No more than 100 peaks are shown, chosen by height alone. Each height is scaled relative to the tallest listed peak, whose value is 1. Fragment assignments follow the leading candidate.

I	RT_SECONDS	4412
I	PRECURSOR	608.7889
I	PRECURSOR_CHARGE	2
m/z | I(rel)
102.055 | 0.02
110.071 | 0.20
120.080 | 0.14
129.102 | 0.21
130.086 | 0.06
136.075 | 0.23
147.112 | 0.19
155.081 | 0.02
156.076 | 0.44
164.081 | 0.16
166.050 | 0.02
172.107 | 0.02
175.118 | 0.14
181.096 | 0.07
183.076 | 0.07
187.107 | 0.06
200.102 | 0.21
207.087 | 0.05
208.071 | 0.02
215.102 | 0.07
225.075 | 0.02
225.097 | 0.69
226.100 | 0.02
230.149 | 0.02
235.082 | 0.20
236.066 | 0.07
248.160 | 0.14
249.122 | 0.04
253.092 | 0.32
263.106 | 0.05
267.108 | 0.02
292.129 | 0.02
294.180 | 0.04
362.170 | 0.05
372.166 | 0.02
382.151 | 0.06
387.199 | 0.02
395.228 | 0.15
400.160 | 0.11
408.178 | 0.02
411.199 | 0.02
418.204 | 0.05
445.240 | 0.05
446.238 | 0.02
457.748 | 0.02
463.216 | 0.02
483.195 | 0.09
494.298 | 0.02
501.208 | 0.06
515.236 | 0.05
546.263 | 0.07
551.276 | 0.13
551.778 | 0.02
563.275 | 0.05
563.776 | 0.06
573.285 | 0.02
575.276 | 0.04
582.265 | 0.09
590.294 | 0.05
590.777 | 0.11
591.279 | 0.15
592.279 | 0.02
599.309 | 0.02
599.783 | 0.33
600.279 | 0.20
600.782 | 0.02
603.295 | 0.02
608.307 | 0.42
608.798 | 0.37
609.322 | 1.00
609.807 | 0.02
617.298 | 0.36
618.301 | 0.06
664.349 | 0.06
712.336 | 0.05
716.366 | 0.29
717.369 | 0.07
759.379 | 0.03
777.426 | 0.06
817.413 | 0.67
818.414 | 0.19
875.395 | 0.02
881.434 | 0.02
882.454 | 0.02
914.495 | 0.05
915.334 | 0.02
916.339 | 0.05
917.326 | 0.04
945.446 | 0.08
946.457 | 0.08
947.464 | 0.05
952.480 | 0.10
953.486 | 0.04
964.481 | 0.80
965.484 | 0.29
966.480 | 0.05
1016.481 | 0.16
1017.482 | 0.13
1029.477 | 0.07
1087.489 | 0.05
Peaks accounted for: 175.12 (y1 +R), 418.20 (y3 +NE), 546.26 (y4 +Q), 617.30 (y5 +A), 716.37 (y6 +V), 817.41 (y7 +T), 964.48 (y8 +F), 551.28 (y9++ +H), 253.09 (b2 +N(deam)H), 400.16 (b3 +F), 501.21 (b4 +T), 235.08 (b2-H2O), 236.07 (b2-NH3), 382.15 (b3-H2O), 483.20 (b4-H2O), 582.27 (b5-H2O), 292.13 (b5-NH3++), 225.10 (a2), 372.17 (a3), 599.78 (precursor-H2O++), 172.11 (int(AQ-CO)), 200.10 (int(AQ)), 249.12 (int(FT)), 102.06 (immonium E), 110.07 (immonium H), 120.08 (immonium F), 226.10 (a2 iso1), 551.78 (y9++ iso1), 600.28 (precursor-H2O++ iso1), 600.78 (precursor-H2O++ iso2), 618.30 (y5 iso1), 717.37 (y6 iso1), 818.41 (y7 iso1), 965.48 (y8 iso1), 966.48 (y8 iso2)
Candidate sequences:
1. N(deam)HFTVAQNER: near certain
Mods: deamidation on N1
Formula: C51H77N17O18
Mass error: -0.0 ppm
Matched intensity: 51%
Species: Homo sapiens
Observed mass: 1215.563 Da

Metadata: Source species: Homo sapiens. The sample: fraction: 06. The proteins had been digested by trypsin. The fragmentation method was HCD.